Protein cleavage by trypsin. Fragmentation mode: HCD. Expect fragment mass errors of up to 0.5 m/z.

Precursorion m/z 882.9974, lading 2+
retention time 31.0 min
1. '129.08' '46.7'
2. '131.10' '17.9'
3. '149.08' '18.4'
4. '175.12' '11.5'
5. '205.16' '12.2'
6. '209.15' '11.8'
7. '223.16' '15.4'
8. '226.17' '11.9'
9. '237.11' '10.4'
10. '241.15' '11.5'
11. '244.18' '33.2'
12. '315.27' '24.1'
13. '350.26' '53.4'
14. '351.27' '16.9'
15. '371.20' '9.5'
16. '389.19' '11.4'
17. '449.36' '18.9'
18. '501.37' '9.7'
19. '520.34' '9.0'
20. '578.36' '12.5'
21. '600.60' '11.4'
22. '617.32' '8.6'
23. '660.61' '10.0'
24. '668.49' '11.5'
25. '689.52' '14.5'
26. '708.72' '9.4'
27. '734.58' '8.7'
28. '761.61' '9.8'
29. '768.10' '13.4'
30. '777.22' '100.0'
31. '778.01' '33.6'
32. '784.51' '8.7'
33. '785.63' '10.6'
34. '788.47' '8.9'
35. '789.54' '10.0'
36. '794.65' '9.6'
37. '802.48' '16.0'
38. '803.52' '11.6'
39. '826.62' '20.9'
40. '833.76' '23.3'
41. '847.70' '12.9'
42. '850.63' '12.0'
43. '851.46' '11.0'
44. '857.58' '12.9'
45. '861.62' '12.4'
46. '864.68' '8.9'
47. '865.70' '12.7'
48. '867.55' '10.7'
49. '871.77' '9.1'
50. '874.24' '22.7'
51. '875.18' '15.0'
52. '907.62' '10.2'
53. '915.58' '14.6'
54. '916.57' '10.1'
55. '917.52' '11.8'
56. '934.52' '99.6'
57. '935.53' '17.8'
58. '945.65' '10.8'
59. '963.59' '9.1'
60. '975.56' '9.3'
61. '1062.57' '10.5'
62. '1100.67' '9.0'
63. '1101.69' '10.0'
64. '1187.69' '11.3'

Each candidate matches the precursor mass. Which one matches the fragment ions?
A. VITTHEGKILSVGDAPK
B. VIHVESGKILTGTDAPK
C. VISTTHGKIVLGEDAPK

VIHVESGKILTGTDAPK, choice B. In terms of matched b and y ions, the counts are 6 for A, 17 for B and 6 for C.

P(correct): 99%
Assignments: y1-H2O at 129.08; y2-H2O at 226.17; y2 at 244.18; y3 at 315.27; b3 at 350.26; b3 isotope at 351.27; b4 at 449.36; b5 at 578.36; y7 at 689.52; y15++ at 777.22; y8-H2O at 784.51; y8 at 802.48; y16++ at 833.76; b8 at 850.63; precursor-H2O++ at 874.24; y9 at 915.58; y9 isotope at 916.57; b9-H2O at 945.65; b9 at 963.59; y11 at 1100.67; y12 at 1187.69